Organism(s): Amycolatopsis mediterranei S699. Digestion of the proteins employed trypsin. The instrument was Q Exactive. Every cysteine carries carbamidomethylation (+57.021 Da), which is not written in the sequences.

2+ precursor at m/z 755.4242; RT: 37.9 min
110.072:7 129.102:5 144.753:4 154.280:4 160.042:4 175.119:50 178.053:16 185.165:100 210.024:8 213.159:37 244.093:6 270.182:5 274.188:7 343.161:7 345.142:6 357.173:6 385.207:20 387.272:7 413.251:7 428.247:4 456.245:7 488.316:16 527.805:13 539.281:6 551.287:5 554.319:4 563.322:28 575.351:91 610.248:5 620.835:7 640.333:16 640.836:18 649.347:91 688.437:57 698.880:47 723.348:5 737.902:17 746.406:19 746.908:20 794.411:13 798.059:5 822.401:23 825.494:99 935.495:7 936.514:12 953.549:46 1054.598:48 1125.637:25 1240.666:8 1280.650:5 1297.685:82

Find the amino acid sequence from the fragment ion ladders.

The precursor m/z of 755.4242 at charge 2+ translates to a neutral mass of 1508.834 Da.

The y series is read from the C-terminus and starts from water plus a proton (19.018):
y1 175.119: +156.101 = R
y2 274.188: +99.069 = V
y3 387.272: +113.084 = L/I
y4 488.316: +101.044 = T
y5 575.351: +87.035 = S
y6 688.437: +113.086 = L/I
y7 825.494: +137.057 = H
y8 953.549: +128.055 = Q
y9 1054.598: +101.049 = T
y10 1125.637: +71.039 = A
y11 1240.666: +115.029 = D
y12 1297.685: +57.019 = G
Last y ion to MH+: 212.16 = tentatively L/I + V, order unknown

b series (read from the N-terminus; start 1.007, a proton):
b2 213.159: +212.152 = tentatively L/I + V, order unknown
b3 270.182: +57.023 = G
b4 385.207: +115.025 = D
b5 456.245: +71.038 = A
b(n) 935.495: +479.250 = a stretch that the mass alone does not identify

Sequence with mass gaps: [212.152 Da]GDATQHLSTLVR. Read L as L or I.

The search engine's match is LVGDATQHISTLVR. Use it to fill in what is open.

LV accounts for the 212.152 gap (calc. 212.152).
Total: 1508.831 Da calculated, 1508.834 Da from the precursor.

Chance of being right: 0.99
Fragment matches:
imm(H): 110.072
y1: 175.119
a2: 185.165
b2: 213.159
int GDA: 244.093
b3: 270.182
y2: 274.188
int VGDA: 343.161
int GDAT: 345.142
b4: 385.207
y3: 387.272
y7++: 413.251
b5: 456.245
y4: 488.316
y9++: 527.805
b6-H2O: 539.281
y10-H2O++: 554.319
y10++: 563.322
y5: 575.351
y11++: 620.835
y12-NH3++: 640.836
y12++: 649.347
y6: 688.437
y13++: 698.880
parent-NH3++: 746.908
y7: 825.494
b9: 935.495
y8: 953.549
y9: 1054.598
y10: 1125.637
y11: 1240.666
y12-NH3: 1280.650
y12: 1297.685